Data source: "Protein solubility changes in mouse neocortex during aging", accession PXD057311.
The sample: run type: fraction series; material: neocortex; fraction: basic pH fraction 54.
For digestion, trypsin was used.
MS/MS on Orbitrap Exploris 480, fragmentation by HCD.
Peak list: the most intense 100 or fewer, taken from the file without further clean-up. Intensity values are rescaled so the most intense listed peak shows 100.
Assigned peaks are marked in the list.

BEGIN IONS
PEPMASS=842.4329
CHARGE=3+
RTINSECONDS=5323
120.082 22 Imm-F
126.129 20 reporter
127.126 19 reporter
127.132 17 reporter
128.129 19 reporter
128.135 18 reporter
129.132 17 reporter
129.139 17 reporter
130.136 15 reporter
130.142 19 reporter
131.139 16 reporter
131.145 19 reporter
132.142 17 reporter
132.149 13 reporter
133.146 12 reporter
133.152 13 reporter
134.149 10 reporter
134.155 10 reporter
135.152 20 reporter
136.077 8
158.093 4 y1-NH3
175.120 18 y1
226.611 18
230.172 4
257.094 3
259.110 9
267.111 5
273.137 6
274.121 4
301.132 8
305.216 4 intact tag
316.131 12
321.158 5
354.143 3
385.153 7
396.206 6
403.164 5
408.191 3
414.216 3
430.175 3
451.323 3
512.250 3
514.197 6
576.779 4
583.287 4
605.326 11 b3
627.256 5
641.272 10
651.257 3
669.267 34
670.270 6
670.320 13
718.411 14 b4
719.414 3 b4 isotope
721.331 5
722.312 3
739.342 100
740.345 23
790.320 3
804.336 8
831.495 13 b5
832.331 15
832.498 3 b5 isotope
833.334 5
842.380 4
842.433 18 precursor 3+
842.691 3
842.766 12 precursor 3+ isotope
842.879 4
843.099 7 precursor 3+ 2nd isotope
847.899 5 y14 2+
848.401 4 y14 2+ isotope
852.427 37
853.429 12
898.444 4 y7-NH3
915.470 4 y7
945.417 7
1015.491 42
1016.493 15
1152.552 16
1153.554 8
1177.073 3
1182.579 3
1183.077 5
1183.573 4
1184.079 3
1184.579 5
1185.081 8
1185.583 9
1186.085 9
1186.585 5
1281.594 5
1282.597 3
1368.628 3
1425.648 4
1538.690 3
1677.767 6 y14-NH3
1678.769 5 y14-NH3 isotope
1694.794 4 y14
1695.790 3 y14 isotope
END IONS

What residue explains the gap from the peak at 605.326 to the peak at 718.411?
Between the peaks lies a gap of 113.085, matching leucine or isoleucine (L/I), for which the residue mass is 113.084.

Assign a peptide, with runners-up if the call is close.
#1 (tmtpro)-NGEIIPMSSEFTPETERQR (prob. 0.99)

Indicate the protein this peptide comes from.
Protein phosphatase 1H (Ppm1h, Q3UYC0), residues 295 to 313.

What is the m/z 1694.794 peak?
Identity of m/z 1694.794: y14 - the last 14 residues (PMSSEFTPETERQR), charge 1+.

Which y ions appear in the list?
y1, y7 and y14.

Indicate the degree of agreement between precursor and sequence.
Calculated m/z: 842.4257; error: +8.6 ppm.